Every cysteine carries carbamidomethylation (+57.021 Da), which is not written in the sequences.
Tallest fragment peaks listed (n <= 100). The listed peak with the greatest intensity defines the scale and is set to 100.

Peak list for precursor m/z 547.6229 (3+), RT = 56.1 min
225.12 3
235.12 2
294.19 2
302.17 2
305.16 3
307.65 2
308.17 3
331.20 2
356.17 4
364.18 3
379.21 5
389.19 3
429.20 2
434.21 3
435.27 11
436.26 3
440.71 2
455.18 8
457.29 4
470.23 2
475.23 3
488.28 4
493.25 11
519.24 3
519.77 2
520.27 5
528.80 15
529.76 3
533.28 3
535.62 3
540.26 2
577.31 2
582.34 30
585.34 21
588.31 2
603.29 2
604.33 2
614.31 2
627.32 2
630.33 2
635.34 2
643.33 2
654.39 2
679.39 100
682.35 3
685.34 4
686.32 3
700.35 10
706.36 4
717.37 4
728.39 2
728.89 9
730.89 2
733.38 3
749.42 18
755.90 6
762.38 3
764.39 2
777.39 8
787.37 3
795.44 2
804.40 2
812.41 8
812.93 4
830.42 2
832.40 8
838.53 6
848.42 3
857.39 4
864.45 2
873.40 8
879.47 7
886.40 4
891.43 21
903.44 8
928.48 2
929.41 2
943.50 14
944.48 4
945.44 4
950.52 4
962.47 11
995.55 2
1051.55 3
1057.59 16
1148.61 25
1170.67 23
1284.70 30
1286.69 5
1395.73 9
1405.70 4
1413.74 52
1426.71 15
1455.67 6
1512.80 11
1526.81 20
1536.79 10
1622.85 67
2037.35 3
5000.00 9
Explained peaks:
- 1413.74: y12
- 1284.70: y11
- 585.34: y5
- 528.80: y9++
- 943.50: y8
- 1512.80: y13
- 700.35: y6
- 1395.73: y12-H2O
- 455.18: b4-NH3
- 488.28: y4
- 682.35: y6-H2O
- 519.77: b9-H2O++
Interpretation: QVEDLLSRDPLAER
Confidence: 98%
Mods: none; Formula: C69H117N21O25; Calculated mass: 1639.8529 Da; Precursor mass error: -3.7 ppm; Intensity explained: 22%; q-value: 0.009; Order not shown by the fragments: D4-L5, S7-R8, L11-R14

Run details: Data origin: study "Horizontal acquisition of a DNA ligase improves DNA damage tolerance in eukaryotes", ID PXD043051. The sample was prepared from Adineta vaga. Sample details: material: whole animal soluble protein extract. Enzyme: trypsin. Measurements were performed with timsTOF Pro as the instrument.